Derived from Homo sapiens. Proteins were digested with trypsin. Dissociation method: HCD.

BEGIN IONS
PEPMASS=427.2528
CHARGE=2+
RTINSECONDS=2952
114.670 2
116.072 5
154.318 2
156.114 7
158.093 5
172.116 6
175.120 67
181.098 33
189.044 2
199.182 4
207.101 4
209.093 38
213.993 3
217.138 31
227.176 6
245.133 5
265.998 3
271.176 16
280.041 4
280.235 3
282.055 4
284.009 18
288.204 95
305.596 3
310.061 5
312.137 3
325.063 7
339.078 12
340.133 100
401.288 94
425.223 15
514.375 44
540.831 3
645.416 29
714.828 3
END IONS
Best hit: (pyro)-QPMLILR, probability 0.99
Precursor error: +2.2 ppm
Intensity explained: 84%
Protein match: DEP domain-containing protein 1A (DEPDC1, Q5TB30)
Position in protein: 797-803
Protein's organism: Homo sapiens
Peak identities: 158.093: y1-NH3 | 175.120: y1 | 181.098: a2 | 199.182: internal-LI-CO | 209.093: b2 | 217.138: internal-ML-CO | 227.176: internal-LI | 245.133: internal-ML | 271.176: y2-NH3 | 288.204: y2 | 312.137: a3 | 340.133: b3 | 401.288: y3 | 514.375: y4 | 645.416: y5